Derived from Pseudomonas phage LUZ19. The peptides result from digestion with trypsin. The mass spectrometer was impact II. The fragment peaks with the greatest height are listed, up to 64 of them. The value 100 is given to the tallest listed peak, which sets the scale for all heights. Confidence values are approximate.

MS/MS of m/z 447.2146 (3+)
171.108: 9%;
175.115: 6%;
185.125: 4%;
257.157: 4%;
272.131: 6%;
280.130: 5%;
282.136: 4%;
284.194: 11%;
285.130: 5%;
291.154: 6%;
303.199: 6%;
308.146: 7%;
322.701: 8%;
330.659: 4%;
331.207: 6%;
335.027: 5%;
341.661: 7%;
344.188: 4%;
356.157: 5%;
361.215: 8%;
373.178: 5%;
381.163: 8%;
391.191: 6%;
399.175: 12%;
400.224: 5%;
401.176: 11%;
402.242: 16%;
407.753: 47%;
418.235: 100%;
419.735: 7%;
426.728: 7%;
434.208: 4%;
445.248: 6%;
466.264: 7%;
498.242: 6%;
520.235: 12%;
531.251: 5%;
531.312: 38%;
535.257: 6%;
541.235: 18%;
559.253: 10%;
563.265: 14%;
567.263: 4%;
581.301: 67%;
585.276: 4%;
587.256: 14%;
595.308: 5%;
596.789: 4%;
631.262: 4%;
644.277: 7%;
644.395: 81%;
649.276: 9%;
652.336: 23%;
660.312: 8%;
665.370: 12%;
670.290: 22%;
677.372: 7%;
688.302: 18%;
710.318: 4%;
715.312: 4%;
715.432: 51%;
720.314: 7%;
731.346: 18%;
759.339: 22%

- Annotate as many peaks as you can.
  418.235 is y4 | 581.301 is y5 | 652.336 is y6 | 759.339 is b6 | 670.290 is b5-H2O | 688.302 is b5 | 731.346 is a6 | 587.256 is b4 | 401.176 is b3 | 361.215 is y3 | 175.115 is y1 | 291.154 is y5++ | 272.131 is b2 | 373.178 is a3 | 285.130 is b4-H2O++ | 400.224 is y4-H2O | 344.188 is y3-NH3 | 257.157 is y2-NH3

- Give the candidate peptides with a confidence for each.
  DREWTAYGSVR (prob. 0.99)

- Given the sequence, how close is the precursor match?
  Error -7.2 ppm vs. calculated m/z 447.2178.

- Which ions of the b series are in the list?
  b2, b3, b4, b5 and b6.